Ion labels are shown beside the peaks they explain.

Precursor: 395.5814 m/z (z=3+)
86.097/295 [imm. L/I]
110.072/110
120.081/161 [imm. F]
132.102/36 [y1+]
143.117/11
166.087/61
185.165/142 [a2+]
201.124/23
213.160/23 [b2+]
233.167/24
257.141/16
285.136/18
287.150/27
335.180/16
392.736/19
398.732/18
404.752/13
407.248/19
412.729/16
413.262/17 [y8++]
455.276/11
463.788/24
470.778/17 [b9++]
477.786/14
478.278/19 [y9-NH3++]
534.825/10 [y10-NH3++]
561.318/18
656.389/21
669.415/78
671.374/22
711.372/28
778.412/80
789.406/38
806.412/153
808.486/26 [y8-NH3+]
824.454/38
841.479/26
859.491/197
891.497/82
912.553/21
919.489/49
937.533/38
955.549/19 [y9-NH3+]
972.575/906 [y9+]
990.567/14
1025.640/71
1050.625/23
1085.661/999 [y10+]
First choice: VLFRGGPRGLL - 0.99
PTMs: none
Monoisotopic mass: 1183.7190 Da
Bonds covered: 5 of 10
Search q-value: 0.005
Protein's organism: Homo sapiens
Measured neutral mass: 1183.722 Da
Order taken from the database: R4-G9

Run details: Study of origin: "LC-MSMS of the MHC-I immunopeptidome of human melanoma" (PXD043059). Taxon: Homo sapiens. Digestion enzyme: none used. Analysis was carried out on orbitrap.